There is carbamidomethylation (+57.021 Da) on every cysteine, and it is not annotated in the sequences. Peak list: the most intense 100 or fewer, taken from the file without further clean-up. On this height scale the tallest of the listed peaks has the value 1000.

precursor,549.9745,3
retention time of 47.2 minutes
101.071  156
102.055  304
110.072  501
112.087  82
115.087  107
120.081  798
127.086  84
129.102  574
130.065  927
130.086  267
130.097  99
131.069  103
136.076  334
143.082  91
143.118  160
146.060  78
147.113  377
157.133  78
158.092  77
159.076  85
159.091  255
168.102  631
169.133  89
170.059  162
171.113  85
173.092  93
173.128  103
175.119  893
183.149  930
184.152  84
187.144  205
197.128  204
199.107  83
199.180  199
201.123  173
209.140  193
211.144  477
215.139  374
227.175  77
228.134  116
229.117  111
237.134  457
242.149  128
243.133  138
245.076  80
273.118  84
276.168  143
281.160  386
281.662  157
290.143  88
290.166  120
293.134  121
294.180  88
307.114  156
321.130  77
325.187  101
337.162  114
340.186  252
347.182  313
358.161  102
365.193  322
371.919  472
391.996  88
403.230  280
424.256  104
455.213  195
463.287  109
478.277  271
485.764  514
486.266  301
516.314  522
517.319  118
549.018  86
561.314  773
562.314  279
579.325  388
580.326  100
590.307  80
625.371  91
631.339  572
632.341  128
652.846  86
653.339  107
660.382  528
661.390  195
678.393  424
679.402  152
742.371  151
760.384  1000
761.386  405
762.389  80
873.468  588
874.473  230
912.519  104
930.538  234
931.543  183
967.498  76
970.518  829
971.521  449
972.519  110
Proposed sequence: HVQLTVPLEDLIDR
How sure: near certain
Elemental formula: C73H122N20O23
Error: +1.5 ppm
Bonds covered: 12 of 13
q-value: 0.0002
Peak annotations: y1 = 175.119; y2 = 290.143; y3 = 403.230; y4 = 516.314; y5 = 631.339; y6 = 760.384; y7 = 873.468; y8 = 970.518; y8++ = 485.764; b2 = 237.134; b3 = 365.193; b4 = 478.277; b5 = 579.325; b5++ = 290.166; b6 = 678.393; y1-NH3 = 158.092; y2-NH3 = 273.118; y6-H2O = 742.371; b3-H2O = 347.182; b5-H2O = 561.314; b5-H2O++ = 281.160; b6-H2O = 660.382; a2 = 209.140; int. VP-CO = 169.133; int. TV-CO = 173.128; int. PL-CO = 183.149; int. LT-CO = 187.144; int. VP = 197.128; int. LI-CO = 199.180; int. TV = 201.123; int. PL = 211.144; int. LT = 215.139; int. LI = 227.175; int. VQ = 228.134; int. DL = 229.117; int. QL = 242.149; int. LE = 243.133; int. ED = 245.076; int. PLE = 340.186; int. LED = 358.161; int. PLED = 455.213; immonium Q = 101.071; immonium E = 102.055; immonium H = 110.072; immonium R-NH3 = 112.087; int. PL-CO isotope = 184.152; b5-H2O++ isotope = 281.662; y8++ isotope = 486.266; y4 isotope = 517.319; b5-H2O isotope = 562.314; b5 isotope = 580.326; y5 isotope = 632.341; b6-H2O isotope = 661.390; b6 isotope = 679.402; y6 isotope = 761.386; y6 2nd isotope = 762.389; y7 isotope = 874.473; y8 isotope = 971.521; y8 2nd isotope = 972.519

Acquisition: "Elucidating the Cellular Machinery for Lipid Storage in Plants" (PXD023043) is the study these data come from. Sampled organism(s): Nicotiana benthamiana. Proteolysis was carried out with trypsin. Instrument | Q Exactive.